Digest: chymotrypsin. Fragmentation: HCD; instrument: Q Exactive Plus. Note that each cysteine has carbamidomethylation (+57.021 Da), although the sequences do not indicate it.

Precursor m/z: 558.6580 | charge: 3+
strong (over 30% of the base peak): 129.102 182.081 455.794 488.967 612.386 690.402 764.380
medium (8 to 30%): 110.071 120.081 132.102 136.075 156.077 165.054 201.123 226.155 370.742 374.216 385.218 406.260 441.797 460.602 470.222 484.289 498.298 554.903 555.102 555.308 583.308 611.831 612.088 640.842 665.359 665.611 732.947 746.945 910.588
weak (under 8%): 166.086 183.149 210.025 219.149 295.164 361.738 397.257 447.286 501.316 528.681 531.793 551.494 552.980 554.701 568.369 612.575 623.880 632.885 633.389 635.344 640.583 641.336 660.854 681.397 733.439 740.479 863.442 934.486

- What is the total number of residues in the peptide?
  The peptide is 14 residues long.

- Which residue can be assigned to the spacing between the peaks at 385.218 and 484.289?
  The gap equals 99.071 and corresponds to valine (V), which has a residue mass of 99.068.

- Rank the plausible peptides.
  RVEVKKAVPKEDIY (very strong)

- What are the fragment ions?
  182.081: y1 | 295.164: y2 | 764.380: y6 | 863.442: y7 | 934.486: y8 | 531.793: y9++ | 385.218: b3 | 484.289: b4 | 612.386: b5 | 740.479: b6 | 370.742: b6++ | 406.260: b7++ | 910.588: b8 | 455.794: b8++ | 568.369: b10++ | 632.885: b11++ | 690.402: b12++ | 746.945: b13++ | 120.081: b2-NH3++ | 361.738: b6-H2O++ | 397.257: b7-H2O++ | 447.286: b8-NH3++ | 623.880: b11-H2O++ | 681.397: b12-H2O++ | 552.980: precursor-NH3+++ | 226.155: int PK | 470.222: int PKED | 583.308: int PKEDI | 136.075: immonium Y | 633.389: b11++ iso1

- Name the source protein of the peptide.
  Heterogeneous nuclear ribonucleoprotein A0 (HNRNPA0, Q13151), residues 167 to 180.

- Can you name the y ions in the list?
  y1, y2, y6, y7, y8 and y9.

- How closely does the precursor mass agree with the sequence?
  The expected m/z is 558.6577, making the error +0.6 ppm.